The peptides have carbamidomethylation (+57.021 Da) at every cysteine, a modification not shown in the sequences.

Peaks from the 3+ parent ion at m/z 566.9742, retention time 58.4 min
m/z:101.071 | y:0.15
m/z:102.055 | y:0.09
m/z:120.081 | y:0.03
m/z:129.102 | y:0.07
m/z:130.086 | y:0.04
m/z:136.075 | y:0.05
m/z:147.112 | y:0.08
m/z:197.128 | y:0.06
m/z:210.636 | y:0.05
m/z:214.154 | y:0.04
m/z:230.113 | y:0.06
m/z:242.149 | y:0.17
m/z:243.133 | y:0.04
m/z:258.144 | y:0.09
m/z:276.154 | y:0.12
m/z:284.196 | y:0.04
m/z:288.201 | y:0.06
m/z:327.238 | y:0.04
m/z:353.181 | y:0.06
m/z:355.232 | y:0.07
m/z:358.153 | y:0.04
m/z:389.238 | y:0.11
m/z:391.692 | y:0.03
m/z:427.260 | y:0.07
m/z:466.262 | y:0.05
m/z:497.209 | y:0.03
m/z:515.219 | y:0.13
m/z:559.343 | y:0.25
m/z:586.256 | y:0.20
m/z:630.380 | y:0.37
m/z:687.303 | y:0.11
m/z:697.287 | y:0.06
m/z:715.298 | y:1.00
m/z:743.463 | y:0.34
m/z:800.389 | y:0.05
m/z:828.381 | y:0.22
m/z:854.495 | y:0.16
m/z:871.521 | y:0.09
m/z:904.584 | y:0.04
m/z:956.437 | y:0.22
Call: ERNDAEIQLAGLLEK, secure, 99%
Mods: none; Formula: C72H123N21O26; Theoretical neutral mass: 1697.8948 Da; Explained intensity: 89%; Backbone bonds with an ion: 10 of 14; Measured neutral mass: 1697.901 Da
Ion assignments:
m/z:101.071 | y:0.15 | ion:Q immonium
m/z:102.055 | y:0.09 | ion:a1
m/z:120.081 | y:0.03 | ion:?
m/z:129.102 | y:0.07 | ion:y1-18
m/z:130.086 | y:0.04 | ion:y1-17
m/z:136.075 | y:0.05 | ion:?
m/z:147.112 | y:0.08 | ion:y1
m/z:197.128 | y:0.06 | ion:?
m/z:210.636 | y:0.05 | ion:?
m/z:214.154 | y:0.04 | ion:IQ-28 internal
m/z:230.113 | y:0.06 | ion:?
m/z:242.149 | y:0.17 | ion:IQ internal
m/z:243.133 | y:0.04 | ion:EI internal
m/z:258.144 | y:0.09 | ion:y2-18
m/z:276.154 | y:0.12 | ion:y2
m/z:284.196 | y:0.04 | ion:GLL internal
m/z:288.201 | y:0.06 | ion:?
m/z:327.238 | y:0.04 | ion:?
m/z:353.181 | y:0.06 | ion:?
m/z:355.232 | y:0.07 | ion:IQL internal
m/z:358.153 | y:0.04 | ion:b6^2+
m/z:389.238 | y:0.11 | ion:y3
m/z:391.692 | y:0.03 | ion:?
m/z:427.260 | y:0.07 | ion:y8-18^2+
m/z:466.262 | y:0.05 | ion:?
m/z:497.209 | y:0.03 | ion:b4-18
m/z:515.219 | y:0.13 | ion:b4
m/z:559.343 | y:0.25 | ion:y5
m/z:586.256 | y:0.20 | ion:b5
m/z:630.380 | y:0.37 | ion:y6
m/z:687.303 | y:0.11 | ion:a6
m/z:697.287 | y:0.06 | ion:b6-18
m/z:715.298 | y:1.00 | ion:b6
m/z:743.463 | y:0.34 | ion:y7
m/z:800.389 | y:0.05 | ion:a7
m/z:828.381 | y:0.22 | ion:b7
m/z:854.495 | y:0.16 | ion:y8-17
m/z:871.521 | y:0.09 | ion:y8
m/z:904.584 | y:0.04 | ion:?
m/z:956.437 | y:0.22 | ion:b8

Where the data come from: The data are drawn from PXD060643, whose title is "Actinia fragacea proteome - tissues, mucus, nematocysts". The sample was obtained from Actinia fragacea. Sample conditions: material: nematocysts; extract: SDT buffer protein extract, trypsin digest. The proteins had been digested by trypsin. Acquired on Q Exactive HF.